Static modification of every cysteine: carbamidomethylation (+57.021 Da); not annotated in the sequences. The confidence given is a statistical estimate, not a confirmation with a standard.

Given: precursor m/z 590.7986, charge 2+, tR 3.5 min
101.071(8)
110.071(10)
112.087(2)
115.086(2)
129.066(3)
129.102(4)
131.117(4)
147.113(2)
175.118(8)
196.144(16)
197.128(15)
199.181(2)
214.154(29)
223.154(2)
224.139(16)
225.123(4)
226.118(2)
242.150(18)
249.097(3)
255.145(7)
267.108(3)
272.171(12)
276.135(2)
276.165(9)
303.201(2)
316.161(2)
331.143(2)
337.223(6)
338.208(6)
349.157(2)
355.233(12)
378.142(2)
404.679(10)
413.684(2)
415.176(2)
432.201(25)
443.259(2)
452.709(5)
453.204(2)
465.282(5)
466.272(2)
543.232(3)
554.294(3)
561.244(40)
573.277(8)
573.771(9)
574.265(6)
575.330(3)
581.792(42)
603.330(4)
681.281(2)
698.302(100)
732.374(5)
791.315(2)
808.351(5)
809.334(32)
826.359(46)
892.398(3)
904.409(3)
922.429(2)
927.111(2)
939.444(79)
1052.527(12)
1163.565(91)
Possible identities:
1. QLLQHECPR	0.99
Modified residues: only the fixed ones | Elemental formula: C49H81N17O15S | Error: +0.7 ppm | Explained intensity: 71% | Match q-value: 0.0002
Annotation: a1 (101.071); imm H (110.071); imm R-NH3 (112.087); y1 (175.118); a2 (214.154); b2-H2O (224.139); b2-NH3 (225.123); b2 (242.150); internal-HE-H2O (249.097); y2-NH3 (255.145); internal-HE (267.108); y2 (272.171); b3-H2O (337.223); b3-NH3 (338.208); b3 (355.233); y6-H2O 2+ (404.679); y6 2+ (413.684); y3-NH3 (415.176); y3 (432.201); b4-H2O (465.282); y4-H2O (543.232); y4 (561.244); prec-H2O 2+ (581.792); y5-NH3 (681.281); y5 (698.302); y6-H2O (808.351); y6-NH3 (809.334); y6 (826.359); b7-NH3 (892.398); y7 (939.444); y8 (1052.527)

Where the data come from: Experimental condition: material: cells. Digestion was done with trypsin. Instrument | Orbitrap Fusion Lumos.